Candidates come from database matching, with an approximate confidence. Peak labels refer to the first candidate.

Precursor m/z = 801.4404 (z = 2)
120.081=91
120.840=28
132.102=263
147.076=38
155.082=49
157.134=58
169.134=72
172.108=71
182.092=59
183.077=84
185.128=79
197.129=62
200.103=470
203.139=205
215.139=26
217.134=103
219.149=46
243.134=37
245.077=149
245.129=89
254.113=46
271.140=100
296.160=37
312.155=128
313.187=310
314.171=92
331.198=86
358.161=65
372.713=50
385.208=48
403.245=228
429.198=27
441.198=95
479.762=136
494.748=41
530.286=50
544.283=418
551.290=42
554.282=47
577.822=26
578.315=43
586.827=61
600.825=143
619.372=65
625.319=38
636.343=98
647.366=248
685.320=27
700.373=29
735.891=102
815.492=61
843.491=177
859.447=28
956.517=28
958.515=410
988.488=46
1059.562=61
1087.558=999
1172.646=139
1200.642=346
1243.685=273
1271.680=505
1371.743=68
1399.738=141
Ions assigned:
| m/z | ion |
|---|---|
| 1087.558 | b9 |
| 1271.680 | b11 |
| 200.103 | internal AQ |
| 544.283 | b9^2 |
| 958.515 | b8 |
| 1200.642 | b10 |
| 313.187 | y3-18 |
| 1243.685 | a11 |
| 132.102 | y1 |
| 647.366 | b5 |
| 403.245 | b3 |
| 203.139 | y2 |
| 843.491 | b7 |
| 245.077 | internal DE |
| 600.825 | b10^2 |
| 1399.738 | b12 |
| 1172.646 | a10 |
| 479.762 | b8^2 |
| 312.155 | internal PVD |
| 217.134 | internal PF-28 |
| 735.891 | b13^2 |
| 271.140 | internal AQA |
| 636.343 | b11^2 |
| 441.198 | internal PVDE |
| 314.171 | y3-17 |
| 120.081 | immonium F |
| 245.129 | internal PF |
| 331.198 | y3 |
| 185.128 | y2-18 |
| 169.134 | internal PV-28 |
| 172.108 | internal AQ-28 |
| 1371.743 | a12 |
| 619.372 | a5 |
| 358.161 | internal DEL |
| 197.129 | internal PV |
| 815.492 | a7 |
| 1059.562 | a9 |
| 385.208 | y4-17 |
| 554.282 | internal PVDEL |
| 219.149 | a2 |
| 625.319 | internal PVDELA |
| 243.134 | internal EL |
| 700.373 | b12^2 |
| 429.198 | internal DELA |
| 685.320 | internal PFPVDE |
| 215.139 | internal EL-28 |
Proposed peptides:
1. VFRPFPVDELAQAL (prob. 0.99)
Modifications: none
Error: +3.1 ppm
Matched intensity: 90%
Bond coverage: 9 of 13
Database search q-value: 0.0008
From protein: Pyruvate flavodoxin/ferredoxin oxidoreductase domain protein (Cthe_2392, A3DI15)
Protein positions: 297-310
Organism: Acetivibrio thermocellus
Measured neutral mass: 1600.866 Da
Peptide ends: one end was not made by the enzyme
Order taken from the database: V1-R3, P4-F5, P6-V7

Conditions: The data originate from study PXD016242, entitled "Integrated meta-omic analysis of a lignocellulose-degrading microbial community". The sample: organism: SEM1b microbial consortium (Ruminiclostridium thermocellum, Coprothermobacter proteolyticus, Methanothermobacter thermautotrophicus and others); material: cells from culture; medium: spruce cellulose medium; time: 38 h. Protease used: trypsin. The mass spectrometer used was Q Exactive, with HCD as the fragmentation method.